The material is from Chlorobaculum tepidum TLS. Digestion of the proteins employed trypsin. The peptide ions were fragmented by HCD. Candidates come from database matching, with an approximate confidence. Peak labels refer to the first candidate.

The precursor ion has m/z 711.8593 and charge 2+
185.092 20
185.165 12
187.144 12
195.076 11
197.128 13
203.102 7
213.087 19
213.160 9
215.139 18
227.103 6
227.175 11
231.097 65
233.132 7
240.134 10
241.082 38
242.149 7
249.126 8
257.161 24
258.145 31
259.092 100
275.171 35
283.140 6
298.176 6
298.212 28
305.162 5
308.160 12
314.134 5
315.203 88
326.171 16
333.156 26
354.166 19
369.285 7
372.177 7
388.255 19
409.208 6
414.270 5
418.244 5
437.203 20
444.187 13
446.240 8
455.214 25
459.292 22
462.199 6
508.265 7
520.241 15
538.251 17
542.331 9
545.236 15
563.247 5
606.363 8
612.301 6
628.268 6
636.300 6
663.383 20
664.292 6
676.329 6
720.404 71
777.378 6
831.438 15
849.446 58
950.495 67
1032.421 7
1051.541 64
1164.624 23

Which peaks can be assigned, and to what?
y2 +QK at 275.171 | y3 +I at 388.255 | y4 +A at 459.292 | y5 +F at 606.363 | y6 +G at 663.383 | y7 +G at 720.404 | y8 +E at 849.446 | y9 +T at 950.495 | y10 +T at 1051.541 | y11 +L at 1164.624 | b2 +EE at 259.092 | b3 +L at 372.177 | y2-H2O at 257.161 | y2-NH3 at 258.145 | y8-H2O at 831.438 | b2-H2O at 241.082 | b3-H2O at 354.166 | b4-H2O at 455.214 | a2 at 231.097 | internal TT-H2O at 185.092 | internal LT-CO at 187.144 | internal LT-H2O at 197.128 | internal TT at 203.102 | internal LT at 215.139 | internal IQ at 242.149 | internal GGFA at 333.156

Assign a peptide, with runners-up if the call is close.
EELTTEGGFAIQK [very high, 99%]

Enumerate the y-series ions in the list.
y2, y3, y4, y5, y6, y7, y8, y9, y10 and y11.